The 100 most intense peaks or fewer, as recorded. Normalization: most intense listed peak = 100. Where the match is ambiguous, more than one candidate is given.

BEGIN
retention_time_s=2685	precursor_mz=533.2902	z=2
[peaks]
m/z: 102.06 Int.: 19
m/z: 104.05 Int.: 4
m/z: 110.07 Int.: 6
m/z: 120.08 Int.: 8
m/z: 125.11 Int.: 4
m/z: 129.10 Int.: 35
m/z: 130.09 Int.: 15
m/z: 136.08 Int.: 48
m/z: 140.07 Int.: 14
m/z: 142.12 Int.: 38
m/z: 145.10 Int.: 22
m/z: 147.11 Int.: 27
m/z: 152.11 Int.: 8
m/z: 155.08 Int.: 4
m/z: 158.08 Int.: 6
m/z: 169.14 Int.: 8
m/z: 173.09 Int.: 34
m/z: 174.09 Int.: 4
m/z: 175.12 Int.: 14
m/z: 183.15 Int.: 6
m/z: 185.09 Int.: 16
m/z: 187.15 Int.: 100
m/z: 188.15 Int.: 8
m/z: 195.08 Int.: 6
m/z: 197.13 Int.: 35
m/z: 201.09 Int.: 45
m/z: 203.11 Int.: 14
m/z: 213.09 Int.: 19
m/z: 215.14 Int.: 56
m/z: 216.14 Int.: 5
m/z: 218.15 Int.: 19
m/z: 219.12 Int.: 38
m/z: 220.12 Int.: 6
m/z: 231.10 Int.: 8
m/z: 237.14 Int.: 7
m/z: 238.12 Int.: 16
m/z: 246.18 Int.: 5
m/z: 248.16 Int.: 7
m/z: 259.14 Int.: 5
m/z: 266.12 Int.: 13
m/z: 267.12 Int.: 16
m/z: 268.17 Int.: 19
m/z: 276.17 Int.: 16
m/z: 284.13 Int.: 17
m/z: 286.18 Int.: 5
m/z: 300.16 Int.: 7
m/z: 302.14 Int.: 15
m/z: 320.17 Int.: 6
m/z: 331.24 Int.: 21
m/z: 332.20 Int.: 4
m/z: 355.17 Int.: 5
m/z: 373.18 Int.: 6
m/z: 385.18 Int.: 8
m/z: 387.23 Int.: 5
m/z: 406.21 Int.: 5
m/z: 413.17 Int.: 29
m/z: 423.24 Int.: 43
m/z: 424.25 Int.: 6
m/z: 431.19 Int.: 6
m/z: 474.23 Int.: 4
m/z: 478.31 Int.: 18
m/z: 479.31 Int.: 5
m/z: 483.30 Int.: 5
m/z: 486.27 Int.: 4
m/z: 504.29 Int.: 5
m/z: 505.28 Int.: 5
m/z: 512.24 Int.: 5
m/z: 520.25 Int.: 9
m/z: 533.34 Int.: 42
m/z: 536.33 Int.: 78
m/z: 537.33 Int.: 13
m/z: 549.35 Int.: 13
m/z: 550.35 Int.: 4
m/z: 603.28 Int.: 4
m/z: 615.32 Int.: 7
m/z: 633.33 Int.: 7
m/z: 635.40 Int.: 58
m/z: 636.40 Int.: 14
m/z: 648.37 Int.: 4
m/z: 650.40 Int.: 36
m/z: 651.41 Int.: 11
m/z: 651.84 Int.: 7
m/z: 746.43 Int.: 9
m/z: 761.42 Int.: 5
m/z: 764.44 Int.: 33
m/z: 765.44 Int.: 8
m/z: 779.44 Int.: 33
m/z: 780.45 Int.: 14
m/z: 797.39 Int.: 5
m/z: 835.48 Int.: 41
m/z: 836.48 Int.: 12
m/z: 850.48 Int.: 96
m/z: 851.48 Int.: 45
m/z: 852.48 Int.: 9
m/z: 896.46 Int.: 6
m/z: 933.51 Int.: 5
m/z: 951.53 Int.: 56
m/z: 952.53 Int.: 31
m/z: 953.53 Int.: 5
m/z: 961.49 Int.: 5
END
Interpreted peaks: [(175.12, "y1 +R"), (276.17, "y2 +T"), (423.24, "y3 +F"), (536.33, "y4 +L"), (635.40, "y5 +V"), (764.44, "y6 +E"), (835.48, "y7 +A"), (231.10, "b2 +ET"), (302.14, "b3 +A"), (259.14, "y2-NH3"), (406.21, "y3-NH3"), (746.43, "y6-H2O"), (213.09, "b2-H2O"), (284.13, "b3-H2O"), (413.17, "b4-H2O"), (512.24, "b5-H2O"), (102.06, "a1"), (203.11, "a2"), (300.16, "int. AEV"), (120.08, "immonium F"), (424.25, "y3 isotope"), (537.33, "y4 isotope"), (636.40, "y5 isotope"), (765.44, "y6 isotope"), (836.48, "y7 isotope")]
Likeliest peptide: ETAEVLFTR - near certain, 99%
Modifications: none
Theoretical neutral mass: 1064.5502 Da
Share of listed intensity explained: 28%
Backbone bonds with an ion: 7 of 8
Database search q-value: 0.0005
Order taken from the database: E1-T2
Probably mixed in: ITAETAFLAK, 2+, precursor 532.81. Ions: y1 147.11, b2 215.14, y2 218.15, b3 286.18, y3 331.24, y4 478.31, y5 549.35, y6 650.40, y7 779.44, y8 850.48, y9 951.53

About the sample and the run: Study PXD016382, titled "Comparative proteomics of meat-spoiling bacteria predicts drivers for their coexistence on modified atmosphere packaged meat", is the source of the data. Experimental condition: material: bacterial cells; medium: meat simulation medium; time: exponential growth phase. The protease used was trypsin. Fragment spectra were generated by HCD and measured on Q Exactive HF-X.